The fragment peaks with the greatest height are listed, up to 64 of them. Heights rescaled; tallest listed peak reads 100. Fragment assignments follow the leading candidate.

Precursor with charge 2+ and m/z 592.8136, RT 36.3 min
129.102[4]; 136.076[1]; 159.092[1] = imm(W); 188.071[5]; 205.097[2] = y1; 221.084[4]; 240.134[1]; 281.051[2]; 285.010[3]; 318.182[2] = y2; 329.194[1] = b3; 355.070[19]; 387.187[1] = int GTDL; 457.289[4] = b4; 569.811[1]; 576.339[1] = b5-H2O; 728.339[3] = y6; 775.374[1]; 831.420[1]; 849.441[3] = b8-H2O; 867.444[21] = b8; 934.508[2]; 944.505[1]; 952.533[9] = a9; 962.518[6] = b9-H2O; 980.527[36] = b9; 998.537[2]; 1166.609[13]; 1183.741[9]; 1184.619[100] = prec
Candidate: ATRKHGTDLW 90%
Mods: none
Precursor mass error: +2.4 ppm
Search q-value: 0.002
Species: Homo sapiens
Order taken from the database: A1-R3, H5-D8

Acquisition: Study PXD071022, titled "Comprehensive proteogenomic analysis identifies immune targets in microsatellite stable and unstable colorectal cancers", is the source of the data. Derived from Homo sapiens. Sample details: material: primary tumor tissue (colon); clinical group: colorectal adenocarcinoma; extract: HLA class I peptides (W6/32 immunoprecipitation). The samples were not digested with a protease. Mass spectrometer: Orbitrap Ascend.